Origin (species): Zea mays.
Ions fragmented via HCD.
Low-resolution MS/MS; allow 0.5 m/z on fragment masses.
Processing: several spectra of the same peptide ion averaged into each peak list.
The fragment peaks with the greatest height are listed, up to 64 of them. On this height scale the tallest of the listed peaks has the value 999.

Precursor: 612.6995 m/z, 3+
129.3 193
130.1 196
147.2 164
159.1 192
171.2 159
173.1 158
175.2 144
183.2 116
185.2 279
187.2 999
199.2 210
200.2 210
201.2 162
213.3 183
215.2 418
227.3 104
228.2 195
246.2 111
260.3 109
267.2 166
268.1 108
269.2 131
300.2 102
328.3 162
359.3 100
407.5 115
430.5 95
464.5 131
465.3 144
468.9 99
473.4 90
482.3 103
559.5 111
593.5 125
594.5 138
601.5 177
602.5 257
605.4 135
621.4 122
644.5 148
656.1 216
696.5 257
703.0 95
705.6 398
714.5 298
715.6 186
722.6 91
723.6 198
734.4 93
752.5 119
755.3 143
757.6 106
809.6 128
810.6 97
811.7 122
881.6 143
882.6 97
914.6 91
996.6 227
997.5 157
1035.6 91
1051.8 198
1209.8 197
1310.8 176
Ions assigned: y1 +K at 147.2, y2 +V at 246.2, y3 +L at 359.3, y4 +A at 430.5, y5 +E at 559.5, y7 +IH at 809.6, y9 +EL at 1051.8, y11 +SA at 1209.8, y11^2 at 605.4, y12 +T at 1310.8, y12^2 at 656.1, y13^2 +V at 705.6, y14^2 +V at 755.3, y15^2 +I at 811.7, b2 +TL at 215.2, b3 +I at 328.3, b7 at 714.5, b9 +AE at 914.6, y2-H2O at 228.2, a2 at 187.2, a3 at 300.2, y6 or b7-H2O at 696.5
Sequences that fit:
1. TLIVVTSAELIHEALVK 0.99
Elemental formula: C84H146N20O25
Explained intensity: 44%
Backbone bonds with an ion: 14 of 16